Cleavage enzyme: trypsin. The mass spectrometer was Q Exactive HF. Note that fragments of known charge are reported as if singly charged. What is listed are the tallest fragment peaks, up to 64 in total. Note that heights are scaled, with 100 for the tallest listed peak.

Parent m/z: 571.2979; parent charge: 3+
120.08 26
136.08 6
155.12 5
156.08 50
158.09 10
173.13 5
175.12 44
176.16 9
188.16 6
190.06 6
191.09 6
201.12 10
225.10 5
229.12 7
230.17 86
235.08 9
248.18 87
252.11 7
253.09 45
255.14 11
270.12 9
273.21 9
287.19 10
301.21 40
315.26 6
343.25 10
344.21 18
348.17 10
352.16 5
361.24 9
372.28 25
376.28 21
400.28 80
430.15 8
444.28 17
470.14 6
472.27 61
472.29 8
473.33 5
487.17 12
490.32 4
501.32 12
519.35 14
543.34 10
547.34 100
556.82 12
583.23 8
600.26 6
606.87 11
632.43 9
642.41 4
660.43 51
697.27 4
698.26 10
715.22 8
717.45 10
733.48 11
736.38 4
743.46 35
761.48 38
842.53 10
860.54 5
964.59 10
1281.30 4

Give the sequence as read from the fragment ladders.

The 3+ precursor ion, m/z 571.2979, has neutral mass 1710.872 Da.

The y ladder begins at 19.018 (water plus a proton) and is read from the C-terminus:
y1 156.08: +137.06 = H
y2 270.12: +114.04 = N
y3 430.15: +160.03 = C(+57.02)
y4 487.17: +57.02 = G
y5 600.26: +113.09 = L/I
What is left from the last y ion to MH+: 1111.62 = a stretch that the mass alone does not identify

b ions: N-terminus first, starting mass one proton (1.007):
b1 301.21: +300.20 = A with the terminal +229.16
b2 400.28: +99.07 = V
b3 547.34: +147.06 = F
b4 660.43: +113.09 = L/I
b5 761.48: +101.05 = T
b6 860.54: +99.06 = V

b 860.54 plus y 600.26 differs from the neutral mass plus two protons by 252.09 = a gap (could be D + H, in either order)

Combined: (+229.16)-AVFLTV[252.09]LGC(+57.02)NH. These steps give only the mass of each gap. I and L are not distinguished.

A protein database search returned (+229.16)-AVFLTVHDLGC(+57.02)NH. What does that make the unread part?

- HD: calculated 252.086, observed 252.09
Total: 1710.871 Da calculated, 1710.872 Da from the precursor.

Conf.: 0.99
Peak annotations: b3 547.34 | intact tag 230.17 | b2 400.28 | b4 660.43 | y1 156.08 | y2-NH3 253.09 | b1 301.21 | b5 761.48 | b5-H2O 743.46 | imm F 120.08 | a2 372.28 | a3 519.35 | y4 487.17 | b8^2 556.82 | a5 733.48 | b6-H2O 842.53 | int TV 201.12 | y6-NH3 698.26 | a1 273.21 | a4 632.43 | y2 270.12 | y5-NH3 583.23 | y3 430.15 | int DL 229.12 | y2-H2O 252.11 | y5 600.26 | y4-NH3 470.14 | int VHD 352.16 | int TV-CO 173.13 | b6 860.54 | y6-H2O 697.27